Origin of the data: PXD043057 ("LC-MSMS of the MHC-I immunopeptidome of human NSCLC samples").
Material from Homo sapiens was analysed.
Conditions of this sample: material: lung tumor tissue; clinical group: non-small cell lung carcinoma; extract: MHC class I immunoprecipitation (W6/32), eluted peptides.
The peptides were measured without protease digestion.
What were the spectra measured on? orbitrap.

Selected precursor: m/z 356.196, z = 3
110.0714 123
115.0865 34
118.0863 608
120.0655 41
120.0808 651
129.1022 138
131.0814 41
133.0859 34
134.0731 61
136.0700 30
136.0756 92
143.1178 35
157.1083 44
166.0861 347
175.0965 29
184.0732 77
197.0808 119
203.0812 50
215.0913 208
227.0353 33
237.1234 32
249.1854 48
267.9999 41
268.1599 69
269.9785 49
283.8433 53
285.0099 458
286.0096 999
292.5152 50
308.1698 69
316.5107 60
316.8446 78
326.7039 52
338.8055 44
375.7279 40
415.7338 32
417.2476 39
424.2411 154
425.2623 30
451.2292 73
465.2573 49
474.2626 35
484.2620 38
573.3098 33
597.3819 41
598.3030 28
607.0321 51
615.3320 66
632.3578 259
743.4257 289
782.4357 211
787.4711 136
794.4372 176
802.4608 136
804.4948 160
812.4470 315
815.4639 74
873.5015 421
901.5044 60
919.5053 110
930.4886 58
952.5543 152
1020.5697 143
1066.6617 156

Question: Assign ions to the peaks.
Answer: 166.0861 y1 +F; 237.1234 y2 +A; 157.1083 b2^2 +RR; 615.3320 b5 +STN; 308.1698 b5^2; 743.4257 b6 +K; 415.7338 b7^2 +S; 901.5044 b8 +A; 484.2620 b4-NH3; 598.3030 b5-NH3; 812.4470 b7-H2O; 873.5015 a8; 120.0808 immonium F

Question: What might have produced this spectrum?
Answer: RRSTNKSAF (near certain, 99%)

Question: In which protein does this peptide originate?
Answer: SUN domain-containing protein 1 (SUN1, O94901), residues 94 to 102.

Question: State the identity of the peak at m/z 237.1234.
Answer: It is y2 at m/z 237.1234: the last 2 residues (AF), charge 1+.